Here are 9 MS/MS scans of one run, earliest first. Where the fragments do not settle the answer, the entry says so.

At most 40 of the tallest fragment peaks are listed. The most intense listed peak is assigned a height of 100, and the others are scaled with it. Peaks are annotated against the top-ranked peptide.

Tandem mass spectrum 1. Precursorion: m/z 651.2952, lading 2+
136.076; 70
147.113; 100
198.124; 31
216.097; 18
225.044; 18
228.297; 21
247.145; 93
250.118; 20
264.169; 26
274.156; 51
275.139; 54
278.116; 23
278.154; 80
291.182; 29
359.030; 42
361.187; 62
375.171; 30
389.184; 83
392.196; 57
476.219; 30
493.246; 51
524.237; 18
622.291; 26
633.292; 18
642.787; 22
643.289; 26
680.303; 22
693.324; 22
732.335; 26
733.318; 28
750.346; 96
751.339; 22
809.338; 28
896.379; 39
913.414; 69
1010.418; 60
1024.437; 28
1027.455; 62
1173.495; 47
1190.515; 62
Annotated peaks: no assignments
Hits: unknown
Precursor neutral mass: 1300.576 Da

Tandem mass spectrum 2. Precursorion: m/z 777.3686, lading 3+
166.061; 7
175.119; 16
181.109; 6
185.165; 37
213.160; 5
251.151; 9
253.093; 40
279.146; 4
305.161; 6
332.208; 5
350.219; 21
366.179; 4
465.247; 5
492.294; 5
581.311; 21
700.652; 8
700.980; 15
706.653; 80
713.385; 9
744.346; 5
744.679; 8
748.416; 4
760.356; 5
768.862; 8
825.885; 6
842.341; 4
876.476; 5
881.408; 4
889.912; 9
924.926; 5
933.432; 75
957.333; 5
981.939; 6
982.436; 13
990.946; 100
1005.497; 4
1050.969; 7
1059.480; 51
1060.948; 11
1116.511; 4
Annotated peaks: y1 = 175.119; a2 = 185.165; b2 = 213.160; internal IH = 251.151; internal HD = 253.093; y2-NH3 = 305.161; b3-H2O = 332.208; b3 = 350.219; internal IHD = 366.179; b4 = 465.247; y4 = 492.294; y9++ = 581.311; y17+++ = 706.653; y18+++ = 744.346; y18+++ isotope = 744.679; y6 = 748.416; y12-NH3++ = 760.356; y12++ = 768.862; y13++ = 825.885; y7 = 876.476; y14-NH3++ = 881.408; y14++ = 889.912; y15-NH3++ = 924.926; y15++ = 933.432; y16-H2O++ = 981.939; y16-NH3++ = 982.436; y16++ = 990.946; y17-NH3++ = 1050.969; y17++ = 1059.480
Hits:
  VIHDSQNN(-17.03)YDREQQQGLFR: 0.65
  VIHDSQN(-17.03)NYDREQQQGLFR: 0.05
  other: 0.30
The fragments leave the site open.
Precursor neutral mass: 2329.084 Da

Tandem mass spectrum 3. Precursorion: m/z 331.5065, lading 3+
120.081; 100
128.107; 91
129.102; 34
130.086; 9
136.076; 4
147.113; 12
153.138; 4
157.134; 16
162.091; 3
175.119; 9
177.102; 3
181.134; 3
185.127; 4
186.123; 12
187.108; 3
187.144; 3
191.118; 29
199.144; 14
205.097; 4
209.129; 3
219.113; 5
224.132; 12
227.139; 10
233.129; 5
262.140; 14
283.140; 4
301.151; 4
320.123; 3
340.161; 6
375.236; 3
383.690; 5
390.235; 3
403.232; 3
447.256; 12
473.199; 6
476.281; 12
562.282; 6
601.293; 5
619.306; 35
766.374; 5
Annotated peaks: imm(F) = 120.081; a1 = 128.107; y1-H2O = 129.102; y1-NH3 = 130.086; y1 = 147.113; internal FG-CO = 177.102; internal GK = 186.123; y3-NH3++ = 187.108; internal AF-CO = 191.118; a2 = 199.144; internal FG = 205.097; b2-H2O = 209.129; internal AF = 219.113; y4++ = 224.132; b2 = 227.139; y2 = 262.140; y6-H2O++ = 301.151; internal FGD = 320.123; y7++ = 383.690; y3 = 390.235; y4 = 447.256; y5 = 562.282; y6-H2O = 601.293; y6 = 619.306; y7 = 766.374
Hits:
  (+42.01)-LAFGDGKDK: 0.85
  other: 0.15
Modified residues: acetylation on the N-terminus
Precursor mass error: +0.2 ppm
Bonds covered: 7 of 8
Precursor neutral mass: 991.498 Da

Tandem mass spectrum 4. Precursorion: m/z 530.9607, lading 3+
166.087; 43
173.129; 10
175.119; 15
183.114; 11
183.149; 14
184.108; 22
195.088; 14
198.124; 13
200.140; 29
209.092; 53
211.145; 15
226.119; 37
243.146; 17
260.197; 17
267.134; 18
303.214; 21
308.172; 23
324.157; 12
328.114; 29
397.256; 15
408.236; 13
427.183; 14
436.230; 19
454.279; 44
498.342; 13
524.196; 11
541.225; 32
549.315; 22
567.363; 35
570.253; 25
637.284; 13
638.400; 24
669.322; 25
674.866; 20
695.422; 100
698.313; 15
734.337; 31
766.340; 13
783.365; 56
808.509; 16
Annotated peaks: internal GH = 195.088; b2-NH3 = 226.119; b2 = 243.146; y2 = 260.197; internal IGH = 308.172; internal PN(+0.98)D = 328.114; y3 = 397.256; internal PN(+0.98)DV = 427.183; y4 = 454.279; internal PN(+0.98)DVN = 541.225; y5 = 567.363; b5 = 570.253; y6 = 638.400; b6 = 669.322; y13++ = 674.866; y7 = 695.422; b7-NH3 = 766.340; b7 = 783.365; y8 = 808.509
Hits:
  NKPN(+0.98)DVNLGAIGHLK: 0.85
  other: 0.15
Modified residues: deamidation on N4
Precursor mass error: +4.8 ppm
Bonds covered: 10 of 14
Precursor neutral mass: 1589.860 Da

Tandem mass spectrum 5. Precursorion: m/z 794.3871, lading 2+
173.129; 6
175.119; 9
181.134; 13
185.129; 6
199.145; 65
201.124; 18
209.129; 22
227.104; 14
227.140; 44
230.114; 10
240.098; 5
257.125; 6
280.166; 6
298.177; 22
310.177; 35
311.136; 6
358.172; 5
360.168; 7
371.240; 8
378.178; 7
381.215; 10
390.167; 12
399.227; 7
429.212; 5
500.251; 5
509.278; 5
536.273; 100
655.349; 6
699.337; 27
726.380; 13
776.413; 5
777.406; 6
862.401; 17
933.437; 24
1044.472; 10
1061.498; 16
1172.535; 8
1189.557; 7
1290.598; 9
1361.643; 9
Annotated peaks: internal LA = 185.129; a2 = 199.145; b2-H2O = 209.129; internal PE = 227.104; b2 = 227.140; internal TQ = 230.114; internal QQ = 257.125; b3-H2O = 280.166; b3 = 298.177; y2 = 310.177; internal TQQ = 358.172; b4-H2O = 381.215; internal YPE = 390.167; b4 = 399.227; internal ATQQ = 429.212; b5-H2O = 509.278; y4 = 536.273; b6 = 655.349; y5 = 699.337; b7 = 726.380; y6 = 862.401; y7 = 933.437; y8-NH3 = 1044.472; y8 = 1061.498; y9-NH3 = 1172.535; y9 = 1189.557; y10 = 1290.598; y11 = 1361.643
Hits:
  (+42.01)-ALATQQAYYPEYK: 0.85
  other: 0.15
Modified residues: acetylation on the N-terminus
Precursor mass error: -1.3 ppm
Bonds covered: 9 of 12
Precursor neutral mass: 1586.760 Da

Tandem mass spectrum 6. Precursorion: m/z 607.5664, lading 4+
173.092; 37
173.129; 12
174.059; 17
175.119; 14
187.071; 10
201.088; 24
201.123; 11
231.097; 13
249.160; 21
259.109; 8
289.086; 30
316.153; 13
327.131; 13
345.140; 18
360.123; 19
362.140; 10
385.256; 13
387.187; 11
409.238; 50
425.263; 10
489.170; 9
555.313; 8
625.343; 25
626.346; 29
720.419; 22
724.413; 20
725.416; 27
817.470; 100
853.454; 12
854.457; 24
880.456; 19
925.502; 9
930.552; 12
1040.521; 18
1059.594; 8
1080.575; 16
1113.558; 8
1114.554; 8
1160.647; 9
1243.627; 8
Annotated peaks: a2 = 173.092; b2 = 201.088; y7 = 880.456; y9 = 1080.575; y10 = 1243.627
Hits:
  AEAM(+15.99)RPAQSILYSLSTK(+57.02)QMTK: 0.25
  AEAM(+15.99)RPAQSILYSLSTKQM(+57.02)TK: 0.05
  other: 0.70
The fragments leave the site open.
Precursor neutral mass: 2426.236 Da

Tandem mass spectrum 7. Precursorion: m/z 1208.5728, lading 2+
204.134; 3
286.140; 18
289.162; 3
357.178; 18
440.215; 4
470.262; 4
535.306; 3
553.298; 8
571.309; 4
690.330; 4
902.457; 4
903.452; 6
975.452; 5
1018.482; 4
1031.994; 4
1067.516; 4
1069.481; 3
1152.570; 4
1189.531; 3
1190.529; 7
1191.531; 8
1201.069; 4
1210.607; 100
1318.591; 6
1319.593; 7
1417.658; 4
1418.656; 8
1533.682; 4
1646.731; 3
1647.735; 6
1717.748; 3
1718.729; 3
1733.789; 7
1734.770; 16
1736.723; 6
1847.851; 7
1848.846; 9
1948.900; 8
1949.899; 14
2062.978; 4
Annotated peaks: no assignments
Hits: no confident match
Precursor neutral mass: 2415.131 Da

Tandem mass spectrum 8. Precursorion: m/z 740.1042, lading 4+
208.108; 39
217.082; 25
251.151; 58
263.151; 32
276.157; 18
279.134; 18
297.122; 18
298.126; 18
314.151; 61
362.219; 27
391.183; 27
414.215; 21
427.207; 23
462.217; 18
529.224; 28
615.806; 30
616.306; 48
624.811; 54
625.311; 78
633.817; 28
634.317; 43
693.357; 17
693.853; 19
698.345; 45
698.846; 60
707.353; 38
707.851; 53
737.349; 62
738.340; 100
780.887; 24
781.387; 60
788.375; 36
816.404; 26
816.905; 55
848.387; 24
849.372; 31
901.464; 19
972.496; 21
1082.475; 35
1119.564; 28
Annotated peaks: internal SE = 217.082; b2 = 251.151; y2 = 276.157; y3 = 391.183; b3 = 414.215; b12-H2O++ = 624.811; b12-NH3++ = 625.311; b12++ = 633.817; b12++ isotope = 634.317; b13-H2O++ = 698.345; b13-NH3++ = 698.846; b13++ = 707.353; b13++ isotope = 707.851; y6 = 738.340; b14++ = 780.887; b15++ = 816.404; y7-H2O = 848.387; y7-NH3 = 849.372; y9 = 1082.475
Hits:
  LHYIGHSQGATTFFALMSEQPSYN(+0.98)EK: 0.85
  other: 0.15
Modified residues: deamidation on N24
Precursor mass error: +5.9 ppm
Bonds covered: 10 of 25
Precursor neutral mass: 2956.388 Da

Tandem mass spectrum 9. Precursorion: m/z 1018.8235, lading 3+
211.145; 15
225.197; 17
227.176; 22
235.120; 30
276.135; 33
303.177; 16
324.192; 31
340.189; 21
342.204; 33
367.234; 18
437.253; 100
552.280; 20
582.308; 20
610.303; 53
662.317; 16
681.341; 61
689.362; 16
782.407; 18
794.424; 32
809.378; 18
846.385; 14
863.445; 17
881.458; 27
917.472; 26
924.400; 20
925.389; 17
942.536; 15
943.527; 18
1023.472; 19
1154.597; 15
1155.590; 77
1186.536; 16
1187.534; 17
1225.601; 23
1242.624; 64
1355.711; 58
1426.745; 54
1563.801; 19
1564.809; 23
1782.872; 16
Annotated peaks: no assignments
Hits: none found
Precursor neutral mass: 3053.449 Da

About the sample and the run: Taxon: Bombyx mori. Sample details: material: whole animal; time: egg, freshly laid (white); stage: egg. The protease here was trypsin. The mass spectrometer used was Orbitrap Exploris 480, with HCD as the fragmentation method.